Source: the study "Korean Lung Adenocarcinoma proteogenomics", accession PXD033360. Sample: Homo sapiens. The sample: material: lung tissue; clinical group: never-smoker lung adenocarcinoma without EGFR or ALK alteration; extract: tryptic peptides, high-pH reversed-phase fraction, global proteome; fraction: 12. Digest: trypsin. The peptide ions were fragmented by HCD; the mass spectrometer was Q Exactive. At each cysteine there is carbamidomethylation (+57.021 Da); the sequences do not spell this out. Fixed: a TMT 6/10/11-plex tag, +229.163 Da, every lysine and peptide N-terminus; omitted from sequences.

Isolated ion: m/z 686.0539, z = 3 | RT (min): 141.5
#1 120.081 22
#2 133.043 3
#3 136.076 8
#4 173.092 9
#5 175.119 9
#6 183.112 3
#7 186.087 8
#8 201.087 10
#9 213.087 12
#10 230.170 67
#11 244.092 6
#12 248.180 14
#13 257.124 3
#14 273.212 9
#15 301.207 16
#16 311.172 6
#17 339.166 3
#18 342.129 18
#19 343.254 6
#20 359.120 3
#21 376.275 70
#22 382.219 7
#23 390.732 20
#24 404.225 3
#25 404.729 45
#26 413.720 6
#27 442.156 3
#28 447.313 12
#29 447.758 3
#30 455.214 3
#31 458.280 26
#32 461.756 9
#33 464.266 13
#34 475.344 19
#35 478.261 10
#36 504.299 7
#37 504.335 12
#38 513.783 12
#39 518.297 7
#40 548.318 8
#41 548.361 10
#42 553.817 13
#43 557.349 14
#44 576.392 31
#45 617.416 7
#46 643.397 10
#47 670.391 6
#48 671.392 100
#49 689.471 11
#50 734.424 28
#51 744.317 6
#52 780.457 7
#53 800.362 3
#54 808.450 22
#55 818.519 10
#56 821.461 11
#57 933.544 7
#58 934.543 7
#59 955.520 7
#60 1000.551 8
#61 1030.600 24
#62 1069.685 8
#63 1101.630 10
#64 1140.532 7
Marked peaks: immonium F = 120.081 | int. PD = 213.087 | intact tag = 230.170 | int. PDE = 342.129 | b1 = 343.254 | y1 = 376.275 | b5^2+ = 404.729 | int. PDEL = 455.214 | b2 = 458.280 | y2 = 475.344 | b6^2+ = 478.261 | b7^2+ = 513.783 | b3 = 557.349 | y3 = 576.392 | a4 = 643.397 | b4 = 671.392 | y4 = 689.471 | a5 = 780.457 | b5 = 808.450 | y5 = 818.519 | y6 = 933.544 | y6 13C = 934.543 | b6 = 955.520 | y7 = 1030.600 | y8 = 1101.630
Best hit: LDVNHFAPDELTVK
Match probability: 99%
Modifications: only the fixed ones
Monoisotopic mass: 2055.1406 Da
Precursor error: -0.4 ppm
Explained intensity: 63%
Bonds covered: 13 of 13
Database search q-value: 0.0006
Protein: Heat shock protein beta-1 (HSPB1, P04792)
Residues: 99-112
Observed mass: 2055.140 Da
Residues the ladder does not order: none